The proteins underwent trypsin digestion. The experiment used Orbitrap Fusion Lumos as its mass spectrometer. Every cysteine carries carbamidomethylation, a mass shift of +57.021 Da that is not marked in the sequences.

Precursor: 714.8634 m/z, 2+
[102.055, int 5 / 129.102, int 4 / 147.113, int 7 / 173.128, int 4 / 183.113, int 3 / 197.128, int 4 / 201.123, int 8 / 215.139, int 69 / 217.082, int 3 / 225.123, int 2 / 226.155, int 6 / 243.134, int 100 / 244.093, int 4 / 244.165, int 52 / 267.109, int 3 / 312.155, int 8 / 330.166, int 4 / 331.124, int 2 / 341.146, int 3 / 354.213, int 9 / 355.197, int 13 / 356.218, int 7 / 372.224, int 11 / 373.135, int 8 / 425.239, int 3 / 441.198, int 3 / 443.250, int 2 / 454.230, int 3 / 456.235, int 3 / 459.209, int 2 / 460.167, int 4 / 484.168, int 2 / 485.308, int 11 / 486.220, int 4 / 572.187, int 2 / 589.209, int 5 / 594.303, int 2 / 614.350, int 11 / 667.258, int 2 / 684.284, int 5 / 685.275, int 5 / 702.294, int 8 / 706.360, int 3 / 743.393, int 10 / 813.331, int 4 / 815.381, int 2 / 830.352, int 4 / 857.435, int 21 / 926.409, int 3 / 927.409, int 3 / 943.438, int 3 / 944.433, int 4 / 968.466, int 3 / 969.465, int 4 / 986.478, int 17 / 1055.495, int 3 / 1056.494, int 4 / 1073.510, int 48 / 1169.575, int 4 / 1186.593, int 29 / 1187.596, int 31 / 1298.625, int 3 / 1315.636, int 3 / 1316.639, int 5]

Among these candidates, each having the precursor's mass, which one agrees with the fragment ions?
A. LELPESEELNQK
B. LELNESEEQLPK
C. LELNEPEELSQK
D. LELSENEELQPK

The peptide is LELSENEELQPK (D). Number of matched b and y ions: 6 for A, 12 for B, 6 for C and 15 for D.

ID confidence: very high
Annotation: 102.055 imm E; 129.102 y1-H2O; 147.113 y1; 173.128 LS-CO internal; 183.113 LS-H2O internal; 201.123 LS internal; 215.139 a2; 217.082 SE internal; 225.123 b2-H2O; 226.155 y2-H2O; 243.134 b2; 244.093 EN internal; 244.165 y2; 312.155 ELS-H2O internal; 330.166 ELS internal; 331.124 SEN internal; 354.213 y3-H2O; 355.197 y3-NH3; 356.218 b3; 372.224 y3; 373.135 ENE internal; 425.239 b4-H2O; 443.250 b4; 459.209 ELSE internal; 460.167 SENE internal; 485.308 y4; 486.220 NEEL internal; 614.350 y5; 743.393 y6; 815.381 b7; 857.435 y7; 926.409 b8-H2O; 927.409 b8-H2O iso1; 968.466 y8-H2O; 969.465 y8-H2O iso1; 986.478 y8; 1055.495 y9-H2O; 1073.510 y9; 1169.575 y10-NH3; 1186.593 y10; 1187.596 y10 iso1; 1315.636 y11; 1316.639 y11 iso1